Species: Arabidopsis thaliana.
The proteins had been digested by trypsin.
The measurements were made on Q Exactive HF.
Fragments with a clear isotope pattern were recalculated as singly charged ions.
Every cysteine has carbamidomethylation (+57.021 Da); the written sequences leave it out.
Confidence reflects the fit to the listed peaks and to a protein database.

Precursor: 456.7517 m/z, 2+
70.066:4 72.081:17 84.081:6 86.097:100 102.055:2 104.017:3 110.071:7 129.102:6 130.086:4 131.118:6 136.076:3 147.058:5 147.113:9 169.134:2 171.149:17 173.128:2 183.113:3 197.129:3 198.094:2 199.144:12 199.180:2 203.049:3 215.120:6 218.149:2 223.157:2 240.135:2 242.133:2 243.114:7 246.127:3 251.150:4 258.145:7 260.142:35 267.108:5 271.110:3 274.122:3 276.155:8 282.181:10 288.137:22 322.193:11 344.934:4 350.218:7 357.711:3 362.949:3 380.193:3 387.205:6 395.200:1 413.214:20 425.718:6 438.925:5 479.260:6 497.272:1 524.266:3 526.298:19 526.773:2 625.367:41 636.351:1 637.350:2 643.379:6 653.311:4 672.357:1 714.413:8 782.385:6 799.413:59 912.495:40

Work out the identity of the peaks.
147.113 → y1 +K
276.155 → y2 +E
260.142 → b2 +KM
637.350 → b5 +LTY
129.102 → y1-H2O
130.086 → y1-NH3
258.145 → y2-H2O
242.133 → b2-H2O
243.114 → b2-NH3
84.081 → immonium K-NH3
86.097 → immonium L/I
102.055 → immonium E
136.076 → immonium Y

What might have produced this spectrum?
* KMLTYEK [0.85]

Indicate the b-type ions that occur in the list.
b2 and b5.

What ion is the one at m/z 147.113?
mz=147.113; ion=y1; description=the last residue (K), charge 1+